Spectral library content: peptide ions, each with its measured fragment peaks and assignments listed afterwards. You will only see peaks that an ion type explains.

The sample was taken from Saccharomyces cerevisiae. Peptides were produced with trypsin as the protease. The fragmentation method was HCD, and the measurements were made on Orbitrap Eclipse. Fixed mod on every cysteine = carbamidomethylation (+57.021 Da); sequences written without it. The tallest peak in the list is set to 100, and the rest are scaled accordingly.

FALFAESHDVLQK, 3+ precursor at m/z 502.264
- 157.133 ... 13.4 <internal AL-CO>
- 185.127 ... 8.0 <internal AL>
- 185.164 ... 60.5 <internal VL-CO>
- 191.117 ... 100.0 <a2>
- 213.159 ... 26.2 <internal VL>
- 219.112 ... 82.8 <b2>
- 233.164 ... 45.0 <internal LF-CO>
- 257.160 ... 7.8 <y2-H2O>
- 258.144 ... 19.0 <y2-NH3>
- 261.159 ... 18.7 <internal LF>
- 275.171 ... 13.1 <y2>
- 332.196 ... 20.1 <b3>
- 388.256 ... 10.4 <y3>
- 413.723 ... 11.4 <y7^2>
- 478.248 ... 13.0 <y8^2>
- 487.322 ... 6.8 <y4>
- 513.763 ... 64.8 <y9^2>
- 578.287 ... 6.8 <y10-H2O^2>
- 587.297 ... 77.6 <y10^2>
- 602.347 ... 18.3 <y5>
- 643.839 ... 45.8 <y11^2>
- 739.405 ... 17.3 <y6>
- 826.439 ... 36.8 <y7>
- 955.481 ... 31.0 <y8>
- 1026.518 ... 42.1 <y9>
- 1173.584 ... 14.4 <y10>
Certainty: 0.99